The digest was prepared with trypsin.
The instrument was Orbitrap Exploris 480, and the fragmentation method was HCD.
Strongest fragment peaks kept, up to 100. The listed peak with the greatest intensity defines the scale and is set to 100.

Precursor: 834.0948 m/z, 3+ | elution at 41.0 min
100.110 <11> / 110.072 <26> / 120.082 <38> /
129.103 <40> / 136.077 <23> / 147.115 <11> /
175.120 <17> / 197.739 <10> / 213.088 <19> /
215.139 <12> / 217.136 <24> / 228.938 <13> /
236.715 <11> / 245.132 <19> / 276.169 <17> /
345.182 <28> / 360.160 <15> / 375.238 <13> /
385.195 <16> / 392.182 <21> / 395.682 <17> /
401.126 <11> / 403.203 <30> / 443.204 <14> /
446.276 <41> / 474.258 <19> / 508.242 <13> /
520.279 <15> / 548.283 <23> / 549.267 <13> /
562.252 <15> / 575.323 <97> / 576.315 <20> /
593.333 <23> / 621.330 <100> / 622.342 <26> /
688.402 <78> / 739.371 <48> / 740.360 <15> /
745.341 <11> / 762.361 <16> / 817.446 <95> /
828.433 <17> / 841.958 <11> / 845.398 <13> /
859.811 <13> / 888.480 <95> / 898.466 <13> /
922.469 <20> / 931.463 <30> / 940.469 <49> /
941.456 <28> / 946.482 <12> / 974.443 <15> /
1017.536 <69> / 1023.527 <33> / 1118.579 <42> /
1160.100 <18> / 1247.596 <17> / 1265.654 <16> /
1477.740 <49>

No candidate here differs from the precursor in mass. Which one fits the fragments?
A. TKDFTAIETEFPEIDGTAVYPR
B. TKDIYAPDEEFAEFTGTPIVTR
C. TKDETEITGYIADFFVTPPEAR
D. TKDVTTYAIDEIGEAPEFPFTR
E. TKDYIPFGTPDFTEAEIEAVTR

E - TKDYIPFGTPDFTEAEIEAVTR.

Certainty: high
Marked peaks: 621.330 -> b5 | 575.323 -> y5 | 888.480 -> y8 | 817.446 -> y7 | 688.402 -> y6 | 1017.536 -> y9 | 1477.740 -> y13 | 940.469 -> y17++ | 739.371 -> y13++ | 1118.579 -> y10 | 446.276 -> y4 | 120.082 -> immonium F | 1023.527 -> b9 | 403.203 -> internal PFGT | 931.463 -> y17-H2O++ | 345.182 -> b3 | 217.136 -> internal PF-CO | 593.333 -> a5 | 136.077 -> immonium Y | 392.182 -> internal DYI | 922.469 -> b8 | 213.088 -> internal PD | 245.132 -> internal PF | 276.169 -> y2 | 175.120 -> y1 | 1265.654 -> y11 | 520.279 -> internal KDYI | 360.160 -> internal PDF | 508.242 -> b4 | 375.238 -> y3